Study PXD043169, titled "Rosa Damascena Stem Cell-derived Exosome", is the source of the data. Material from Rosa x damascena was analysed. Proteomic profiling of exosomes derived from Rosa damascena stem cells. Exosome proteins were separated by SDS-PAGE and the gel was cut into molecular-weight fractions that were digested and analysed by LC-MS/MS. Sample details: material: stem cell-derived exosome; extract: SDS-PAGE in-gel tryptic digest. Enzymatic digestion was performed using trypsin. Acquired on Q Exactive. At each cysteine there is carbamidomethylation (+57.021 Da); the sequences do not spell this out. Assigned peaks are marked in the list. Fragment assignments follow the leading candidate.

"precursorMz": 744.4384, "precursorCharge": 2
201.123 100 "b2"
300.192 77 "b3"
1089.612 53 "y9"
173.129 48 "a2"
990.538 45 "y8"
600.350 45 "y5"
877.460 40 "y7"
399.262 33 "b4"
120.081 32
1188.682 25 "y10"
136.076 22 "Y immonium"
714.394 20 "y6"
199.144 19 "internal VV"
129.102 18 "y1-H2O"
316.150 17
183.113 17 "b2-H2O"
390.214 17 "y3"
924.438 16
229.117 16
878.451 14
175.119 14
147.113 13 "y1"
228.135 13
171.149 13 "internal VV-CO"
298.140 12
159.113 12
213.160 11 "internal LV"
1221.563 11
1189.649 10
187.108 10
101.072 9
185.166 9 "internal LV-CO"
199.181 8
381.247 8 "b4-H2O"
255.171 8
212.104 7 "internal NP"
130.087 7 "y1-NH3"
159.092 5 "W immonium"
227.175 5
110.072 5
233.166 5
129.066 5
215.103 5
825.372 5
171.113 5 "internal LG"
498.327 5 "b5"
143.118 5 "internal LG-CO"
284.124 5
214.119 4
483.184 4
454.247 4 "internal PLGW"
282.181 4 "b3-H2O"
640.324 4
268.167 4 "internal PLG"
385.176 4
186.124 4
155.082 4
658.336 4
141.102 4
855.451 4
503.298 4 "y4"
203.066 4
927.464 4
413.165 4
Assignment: SLVVVIYNPLGWK
How sure: 99%
Formula: C73H114N16O17; Calculated monoisotopic mass: 1486.8548 Da; Precursor error: +5.0 ppm; Matched intensity: 71%; Backbone bonds with an ion: 10 of 12; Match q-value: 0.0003; Source protein: Alpha-mannosidase (RchiOBHm_Chr2g0176491, A0A2P6S6R7); Order taken from the database: S1-L2, G11-W12